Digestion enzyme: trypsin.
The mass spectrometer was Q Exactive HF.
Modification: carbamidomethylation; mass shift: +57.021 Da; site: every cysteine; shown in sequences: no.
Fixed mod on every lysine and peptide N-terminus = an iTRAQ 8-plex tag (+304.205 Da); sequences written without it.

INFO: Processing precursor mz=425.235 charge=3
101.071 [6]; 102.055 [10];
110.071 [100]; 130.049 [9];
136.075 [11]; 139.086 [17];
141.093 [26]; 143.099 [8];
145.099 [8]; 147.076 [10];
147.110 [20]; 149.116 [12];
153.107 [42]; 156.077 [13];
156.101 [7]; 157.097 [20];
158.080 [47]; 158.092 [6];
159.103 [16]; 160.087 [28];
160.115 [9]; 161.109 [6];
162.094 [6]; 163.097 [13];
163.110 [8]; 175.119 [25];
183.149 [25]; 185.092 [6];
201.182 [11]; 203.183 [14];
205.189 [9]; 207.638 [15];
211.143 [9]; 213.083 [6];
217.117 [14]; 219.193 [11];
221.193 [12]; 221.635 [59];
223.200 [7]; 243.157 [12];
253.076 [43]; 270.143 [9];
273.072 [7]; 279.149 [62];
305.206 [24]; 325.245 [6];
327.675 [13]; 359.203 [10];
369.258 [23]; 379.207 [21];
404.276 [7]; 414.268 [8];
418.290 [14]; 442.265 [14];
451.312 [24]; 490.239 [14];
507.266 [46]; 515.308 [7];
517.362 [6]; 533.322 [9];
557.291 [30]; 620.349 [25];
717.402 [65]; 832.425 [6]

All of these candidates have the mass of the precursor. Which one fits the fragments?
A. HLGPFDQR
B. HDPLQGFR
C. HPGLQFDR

B. Matching the b and y ions to the spectrum gives 4 for A, 12 for B and 4 for C.

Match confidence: very strong, 99%
What each peak is:
175.119: y1
379.207: y3
507.266: y4
620.349: y5
717.402: y6
359.203: y6^2
832.425: y7
442.265: b1
221.635: b1^2
557.291: b2
279.149: b2^2
327.675: b3^2
158.092: y1-NH3
490.239: y4-NH3
270.143: b2-H2O^2
414.268: a1
183.149: int PL-CO
211.143: int PL
101.071: imm Q
110.071: imm H